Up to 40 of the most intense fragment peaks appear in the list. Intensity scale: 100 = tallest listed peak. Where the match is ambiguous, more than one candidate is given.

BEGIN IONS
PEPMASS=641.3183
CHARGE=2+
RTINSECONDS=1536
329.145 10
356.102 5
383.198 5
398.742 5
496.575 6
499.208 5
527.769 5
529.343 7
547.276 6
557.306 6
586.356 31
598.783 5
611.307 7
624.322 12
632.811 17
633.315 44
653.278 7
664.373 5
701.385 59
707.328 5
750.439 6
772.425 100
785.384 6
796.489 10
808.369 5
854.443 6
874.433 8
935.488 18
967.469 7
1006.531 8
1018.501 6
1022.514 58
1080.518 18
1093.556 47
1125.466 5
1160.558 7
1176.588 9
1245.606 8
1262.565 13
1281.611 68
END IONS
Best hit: STASYADGLAGLR, 99%
Mods: none; Formula: C54H88N16O20; Calculated monoisotopic mass: 1280.6361 Da; Precursor mass error: -10.9 ppm; Explained intensity: 55%; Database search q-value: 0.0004; Protein: N-acetylglucosamine-6-phosphate deacetylase (PDIGIT_LOCUS12727, A0A9W4URB7); Protein positions: 201-213; Protein's organism: Periconia digitata; Precursor neutral mass: 1280.622 Da; Termini: one end was not made by the enzyme; Order taken from the database: S1-T2, L9-R13
Explained peaks: 772.43 [y8], 701.39 [y7], 1022.51 [y10], 1093.56 [y11], 586.36 [y6], 935.49 [y9], 632.81 [precursor-17^2], 329.15 [b4-18], 1176.59 [y12-18], 529.34 [y5], 547.28 [y11^2]

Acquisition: The sample comes from Periconia digitata. Sample conditions: strain: Y3 (CNCM I-4278); material: mycelium. Proteins were cut into peptides with trypsin. For these measurements the instrument was timsTOF Pro.